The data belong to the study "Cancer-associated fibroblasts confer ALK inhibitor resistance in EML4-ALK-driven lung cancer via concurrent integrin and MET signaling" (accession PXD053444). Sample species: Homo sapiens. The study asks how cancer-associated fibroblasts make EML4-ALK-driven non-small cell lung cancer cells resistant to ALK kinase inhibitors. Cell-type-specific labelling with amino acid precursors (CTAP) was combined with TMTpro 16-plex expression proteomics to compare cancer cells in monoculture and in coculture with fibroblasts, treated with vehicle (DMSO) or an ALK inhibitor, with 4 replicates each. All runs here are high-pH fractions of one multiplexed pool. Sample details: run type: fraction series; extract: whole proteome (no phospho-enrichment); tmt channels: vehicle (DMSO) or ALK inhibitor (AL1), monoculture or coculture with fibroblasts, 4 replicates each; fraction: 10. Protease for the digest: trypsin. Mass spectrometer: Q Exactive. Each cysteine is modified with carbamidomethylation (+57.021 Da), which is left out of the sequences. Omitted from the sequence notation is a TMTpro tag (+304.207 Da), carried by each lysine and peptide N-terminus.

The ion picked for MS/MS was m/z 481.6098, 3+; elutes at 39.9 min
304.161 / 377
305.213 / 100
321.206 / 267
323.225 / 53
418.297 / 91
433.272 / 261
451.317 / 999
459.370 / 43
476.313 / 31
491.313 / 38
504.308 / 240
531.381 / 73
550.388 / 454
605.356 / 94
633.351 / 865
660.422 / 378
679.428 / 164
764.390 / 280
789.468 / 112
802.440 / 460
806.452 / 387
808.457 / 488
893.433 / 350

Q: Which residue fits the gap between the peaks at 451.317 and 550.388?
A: The gap equals 99.071 and corresponds to valine (V), which has a residue mass of 99.068.

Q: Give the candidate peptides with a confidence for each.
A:
  QAEMEVK (confidence 99%)

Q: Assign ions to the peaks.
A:
451.32	y1
633.35	b3
550.39	y2
893.43	b5
764.39	b4
433.27	b1
504.31	b2
679.43	y3
305.21	tag ion
605.36	a3
476.31	a2